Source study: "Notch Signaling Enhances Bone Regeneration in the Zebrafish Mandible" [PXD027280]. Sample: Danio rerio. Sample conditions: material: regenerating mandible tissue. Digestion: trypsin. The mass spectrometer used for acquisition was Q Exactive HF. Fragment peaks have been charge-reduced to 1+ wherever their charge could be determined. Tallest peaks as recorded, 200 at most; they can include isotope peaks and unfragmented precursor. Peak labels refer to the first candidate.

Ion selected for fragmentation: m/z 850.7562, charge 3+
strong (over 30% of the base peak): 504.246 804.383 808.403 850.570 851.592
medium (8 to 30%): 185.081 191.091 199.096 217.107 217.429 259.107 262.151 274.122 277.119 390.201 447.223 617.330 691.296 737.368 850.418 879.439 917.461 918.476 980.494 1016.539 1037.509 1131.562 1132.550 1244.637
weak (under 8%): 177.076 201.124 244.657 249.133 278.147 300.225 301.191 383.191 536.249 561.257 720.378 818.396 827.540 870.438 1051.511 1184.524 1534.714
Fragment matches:
b2-18 259.107
y2 262.151
b2 277.119
b3 390.201
b4 447.223
b5 504.246
b6 617.330
y6 691.296
y7 804.383
y8 917.461
b9 918.476
y9 1016.539
y10 1131.562
y11 1244.637
b14 1534.714
Call: [+42.0106]-SFLGGLFGPVC[+57.0215]EIDVILNDAESR (confident)
Formula: C113H176N28O37S | Mass error: -0.2 ppm | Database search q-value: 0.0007 | Source protein: Vacuolar protein sorting-associated protein 26A (vps26a, Q6TNP8) | Protein's organism: Danio rerio | Neutral mass: 2549.247 Da